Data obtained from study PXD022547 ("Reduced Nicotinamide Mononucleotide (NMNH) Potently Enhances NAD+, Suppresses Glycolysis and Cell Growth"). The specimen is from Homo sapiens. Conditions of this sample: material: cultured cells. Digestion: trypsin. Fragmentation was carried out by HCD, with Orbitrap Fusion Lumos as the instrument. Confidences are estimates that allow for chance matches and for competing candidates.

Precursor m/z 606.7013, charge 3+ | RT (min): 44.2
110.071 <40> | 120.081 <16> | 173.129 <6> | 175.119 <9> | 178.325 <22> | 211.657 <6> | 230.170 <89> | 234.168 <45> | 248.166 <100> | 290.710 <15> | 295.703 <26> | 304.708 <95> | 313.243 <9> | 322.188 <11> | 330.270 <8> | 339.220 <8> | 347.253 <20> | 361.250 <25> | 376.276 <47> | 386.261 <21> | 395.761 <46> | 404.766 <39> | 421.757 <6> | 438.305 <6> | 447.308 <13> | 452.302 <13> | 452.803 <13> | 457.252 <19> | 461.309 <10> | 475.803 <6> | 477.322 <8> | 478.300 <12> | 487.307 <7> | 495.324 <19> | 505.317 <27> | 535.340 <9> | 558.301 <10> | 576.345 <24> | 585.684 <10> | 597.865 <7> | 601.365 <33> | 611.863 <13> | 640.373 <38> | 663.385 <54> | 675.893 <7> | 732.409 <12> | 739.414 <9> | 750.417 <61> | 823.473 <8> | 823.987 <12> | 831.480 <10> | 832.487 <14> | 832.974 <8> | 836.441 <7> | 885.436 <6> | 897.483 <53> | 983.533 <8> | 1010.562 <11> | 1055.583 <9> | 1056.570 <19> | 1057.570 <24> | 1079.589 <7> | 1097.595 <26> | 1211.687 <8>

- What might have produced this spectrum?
  HK[TMT6plex]IISIFSGTEK[TMT6plex]
Reliability: 0.99
Next best: none found

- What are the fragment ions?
  - H immonium, 110.07
- F immonium, 120.08
- cleaved tag, 230.17
- b2^2, 248.17
- b3-18^2, 295.70
- b3^2, 304.71
- b4^2, 361.25
- y1, 376.28
- b5-18^2, 395.76
- b5^2, 404.77
- b6-18^2, 452.30
- b6-18^2+i, 452.80
- b6^2, 461.31
- b2-17, 478.30
- y2-18, 487.31
- b2, 495.32
- y2, 505.32
- b9-18^2, 597.87
- y4, 663.39
- y5-18, 732.41
- y5, 750.42
- y6, 897.48
- y7, 1010.56
- y8-18, 1079.59
- y8, 1097.60

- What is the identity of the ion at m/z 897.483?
  The peak at m/z 897.483 is assigned to y6, which represents the last 6 residues (FSGTEK), charge 1+.